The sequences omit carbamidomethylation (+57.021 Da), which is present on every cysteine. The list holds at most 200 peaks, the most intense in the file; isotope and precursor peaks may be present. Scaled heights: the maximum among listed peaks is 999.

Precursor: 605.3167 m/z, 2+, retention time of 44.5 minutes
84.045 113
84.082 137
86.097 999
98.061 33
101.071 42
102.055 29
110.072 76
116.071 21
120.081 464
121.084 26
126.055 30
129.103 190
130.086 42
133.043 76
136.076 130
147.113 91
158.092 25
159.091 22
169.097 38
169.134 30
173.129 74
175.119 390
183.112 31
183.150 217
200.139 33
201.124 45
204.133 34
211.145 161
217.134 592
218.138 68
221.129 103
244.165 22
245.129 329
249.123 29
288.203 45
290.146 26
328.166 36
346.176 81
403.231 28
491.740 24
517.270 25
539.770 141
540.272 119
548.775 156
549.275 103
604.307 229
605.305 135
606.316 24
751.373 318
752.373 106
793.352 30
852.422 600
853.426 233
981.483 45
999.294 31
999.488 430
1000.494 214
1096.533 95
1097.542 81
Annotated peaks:
175.119,y1
290.146,y2
403.231,y3
517.270,y4
751.373,y6
852.422,y7
999.488,y8
1096.533,y9
548.775,y9++
211.145,b2
158.092,y1-NH3
981.483,y8-H2O
491.740,y8-NH3++
539.770,y9-H2O++
183.150,a2
217.134,internal-PF-CO
221.129,internal-FT-CO
245.129,internal-PF
249.123,internal-FT
328.166,internal-PFT-H2O
346.176,internal-PFT
86.097,immonium L/I
120.081,immonium F
121.084,immonium F isotope
218.138,internal-PF-CO isotope
540.272,y9-H2O++ isotope
549.275,y9++ isotope
752.373,y6 isotope
853.426,y7 isotope
1000.494,y8 isotope
1097.542,y9 isotope
Best candidate: IPFTFSNLDR
Reliability: near certain, 99%
Formula: C56H84N14O16; Calculated monoisotopic mass: 1208.6190 Da; Intensity explained: 77%; Bond coverage: 8 of 9; Protein: G-protein coupled receptor 87 (Gpr87, Q99MT7); Residues: 273-282; Protein's organism: Mus musculus; Neutral mass: 1208.619 Da; Order not shown by the fragments: F5-S6

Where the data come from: The origin of the sample is Mus musculus. The sample: strain: GAN-KP gastric cancer cells; material: extracellular vesicles from conditioned medium. Enzyme: trypsin. Instrument used: Q Exactive.